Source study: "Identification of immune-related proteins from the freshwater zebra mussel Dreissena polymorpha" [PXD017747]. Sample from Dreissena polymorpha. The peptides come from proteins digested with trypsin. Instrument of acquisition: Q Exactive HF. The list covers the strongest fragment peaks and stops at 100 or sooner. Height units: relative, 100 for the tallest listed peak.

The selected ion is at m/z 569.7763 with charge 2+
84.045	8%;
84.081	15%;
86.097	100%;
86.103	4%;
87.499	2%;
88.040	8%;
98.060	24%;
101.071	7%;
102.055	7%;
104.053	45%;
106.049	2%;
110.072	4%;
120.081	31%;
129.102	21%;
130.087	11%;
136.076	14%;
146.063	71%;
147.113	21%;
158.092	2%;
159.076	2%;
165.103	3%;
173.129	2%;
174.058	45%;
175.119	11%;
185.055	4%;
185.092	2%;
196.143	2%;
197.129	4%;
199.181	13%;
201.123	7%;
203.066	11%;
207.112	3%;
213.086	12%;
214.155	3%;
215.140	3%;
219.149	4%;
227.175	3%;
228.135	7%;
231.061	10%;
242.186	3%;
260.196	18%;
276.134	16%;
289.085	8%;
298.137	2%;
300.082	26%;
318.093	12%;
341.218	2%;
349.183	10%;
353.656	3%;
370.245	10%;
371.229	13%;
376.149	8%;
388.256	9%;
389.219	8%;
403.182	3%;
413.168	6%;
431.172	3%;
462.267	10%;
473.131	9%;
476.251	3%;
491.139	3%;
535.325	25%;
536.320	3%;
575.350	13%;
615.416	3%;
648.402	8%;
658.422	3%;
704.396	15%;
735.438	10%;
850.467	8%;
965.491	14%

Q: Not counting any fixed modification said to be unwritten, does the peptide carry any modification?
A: Yes, the peptide is modified: acetylation on the N-terminus.

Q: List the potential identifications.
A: [Acetyl]-MDDSLFQLK - 99%

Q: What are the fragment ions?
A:
86.097 imm L/I
146.063 a1
174.058 b1
104.053 imm M
120.081 imm F
300.082 internal DDS-H2O
535.325 y4
147.113 y1
129.102 y1-H2O
260.196 y2
276.134 internal FQ
84.081 imm K-NH3
965.491 y8
371.229 y3-NH3
318.093 internal DDS
203.066 internal DS
130.087 y1-NH3
231.061 internal DD
735.438 y6
370.245 y3-H2O
388.256 y3
473.131 b4-H2O
389.219 internal LFQ
850.467 y7
88.040 imm D
648.402 y5
289.085 b2
84.045 imm Q-NH3
101.071 imm Q
201.123 internal SL
185.055 internal DS-H2O
491.139 b4
476.251 internal SLFQ
242.186 y2-H2O
173.129 internal SL-CO

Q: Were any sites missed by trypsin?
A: Zero missed sites.